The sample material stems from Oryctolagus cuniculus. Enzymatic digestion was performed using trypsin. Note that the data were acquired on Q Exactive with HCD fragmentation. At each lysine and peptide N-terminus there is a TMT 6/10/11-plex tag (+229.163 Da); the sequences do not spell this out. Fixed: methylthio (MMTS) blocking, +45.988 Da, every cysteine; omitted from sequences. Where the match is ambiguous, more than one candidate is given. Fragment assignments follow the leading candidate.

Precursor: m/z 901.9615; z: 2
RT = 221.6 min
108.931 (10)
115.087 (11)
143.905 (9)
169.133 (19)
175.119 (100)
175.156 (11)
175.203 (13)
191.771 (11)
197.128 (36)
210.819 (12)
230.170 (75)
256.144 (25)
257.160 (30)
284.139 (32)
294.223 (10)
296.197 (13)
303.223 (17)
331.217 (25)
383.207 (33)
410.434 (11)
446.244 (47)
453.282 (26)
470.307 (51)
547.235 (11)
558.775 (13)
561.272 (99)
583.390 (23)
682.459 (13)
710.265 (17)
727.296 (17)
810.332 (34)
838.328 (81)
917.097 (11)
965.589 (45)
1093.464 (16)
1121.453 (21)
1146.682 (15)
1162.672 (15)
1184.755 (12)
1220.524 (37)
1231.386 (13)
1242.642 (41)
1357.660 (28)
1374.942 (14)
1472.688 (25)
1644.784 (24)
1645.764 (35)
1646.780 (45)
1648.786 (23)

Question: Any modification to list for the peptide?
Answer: No, none to report.

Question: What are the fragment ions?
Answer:
175.119,y1 +R
470.307,y4 +PVV
583.390,y5 +L
682.459,y6 +V
965.589,y8 +PW
1242.642,y10 +CQ
1357.660,y11 +D
1472.688,y12 +D
331.217,b1 +T
446.244,b2 +D
561.272,b3 +D
710.265,b4 +C
838.328,b5 +Q
1121.453,b7 +PW
1220.524,b8 +V
257.160,y2-NH3
453.282,y4-NH3
303.223,a1
810.332,a5
1093.464,a7
169.133,int PV-CO
197.128,int PV
256.144,int PW-CO
284.139,int PW
296.197,int PVV
383.207,int PWV
230.170,tag ion

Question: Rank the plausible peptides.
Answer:
1. TDDCQPWVLPVVR - firm

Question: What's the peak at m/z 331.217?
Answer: At m/z 331.217 the ion is b1, which denotes the first residue (T), charge 1+.

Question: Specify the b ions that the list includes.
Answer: b1, b2, b3, b4, b5, b7 and b8.